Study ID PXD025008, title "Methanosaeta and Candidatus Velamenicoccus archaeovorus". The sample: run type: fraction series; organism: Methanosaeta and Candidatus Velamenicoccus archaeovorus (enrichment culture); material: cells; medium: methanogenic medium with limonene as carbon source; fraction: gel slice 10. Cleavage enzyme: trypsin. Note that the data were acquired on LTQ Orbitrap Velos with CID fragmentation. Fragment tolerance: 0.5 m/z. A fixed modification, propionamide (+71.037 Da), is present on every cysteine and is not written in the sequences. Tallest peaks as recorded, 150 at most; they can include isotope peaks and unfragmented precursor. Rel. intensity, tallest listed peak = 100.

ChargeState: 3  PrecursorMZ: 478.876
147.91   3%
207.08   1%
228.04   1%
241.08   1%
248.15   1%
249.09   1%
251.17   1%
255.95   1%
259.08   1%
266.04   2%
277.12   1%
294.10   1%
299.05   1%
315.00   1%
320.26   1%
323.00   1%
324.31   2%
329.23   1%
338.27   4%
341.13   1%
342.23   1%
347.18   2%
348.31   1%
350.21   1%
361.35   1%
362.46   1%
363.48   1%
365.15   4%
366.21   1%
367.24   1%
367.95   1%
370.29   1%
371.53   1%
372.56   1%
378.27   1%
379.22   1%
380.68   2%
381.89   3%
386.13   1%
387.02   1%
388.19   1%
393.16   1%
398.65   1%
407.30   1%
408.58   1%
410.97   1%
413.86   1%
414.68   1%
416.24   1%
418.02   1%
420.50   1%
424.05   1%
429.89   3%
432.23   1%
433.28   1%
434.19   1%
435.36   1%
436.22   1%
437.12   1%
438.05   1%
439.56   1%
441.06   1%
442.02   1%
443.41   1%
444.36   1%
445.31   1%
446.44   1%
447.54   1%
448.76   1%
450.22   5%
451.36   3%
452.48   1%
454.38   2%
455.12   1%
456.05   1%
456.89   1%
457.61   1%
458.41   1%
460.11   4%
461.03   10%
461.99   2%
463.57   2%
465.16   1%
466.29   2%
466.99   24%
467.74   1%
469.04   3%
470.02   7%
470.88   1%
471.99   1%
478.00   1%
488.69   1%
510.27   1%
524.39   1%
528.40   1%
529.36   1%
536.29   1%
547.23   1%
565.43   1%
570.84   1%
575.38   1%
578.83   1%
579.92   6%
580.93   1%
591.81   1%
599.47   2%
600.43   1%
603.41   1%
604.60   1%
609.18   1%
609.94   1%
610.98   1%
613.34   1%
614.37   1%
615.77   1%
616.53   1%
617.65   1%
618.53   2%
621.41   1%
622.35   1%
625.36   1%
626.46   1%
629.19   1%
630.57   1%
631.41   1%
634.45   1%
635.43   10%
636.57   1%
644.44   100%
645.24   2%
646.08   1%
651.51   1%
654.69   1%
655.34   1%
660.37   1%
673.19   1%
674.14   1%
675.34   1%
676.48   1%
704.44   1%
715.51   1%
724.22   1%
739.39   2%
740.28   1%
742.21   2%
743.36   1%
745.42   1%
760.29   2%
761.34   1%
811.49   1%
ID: AKGPSSFSGHDSEE
Match confidence: very likely
Modifications: none; Monoisotopic mass: 1433.6059 Da; Bonds covered: 4 of 13; Measured neutral mass: 1433.606 Da
Assignments: 147.91 y1 +E; 760.29 y7; 380.68 y7(2+); 338.27 b7(2+); 381.89 b8(2+) +S; 579.92 b12(2+); 644.44 b13(2+) +E; 461.03 y4-H2O; 635.43 b13-H2O(2+); 461.99 y4-H2O iso1; 761.34 y7 iso1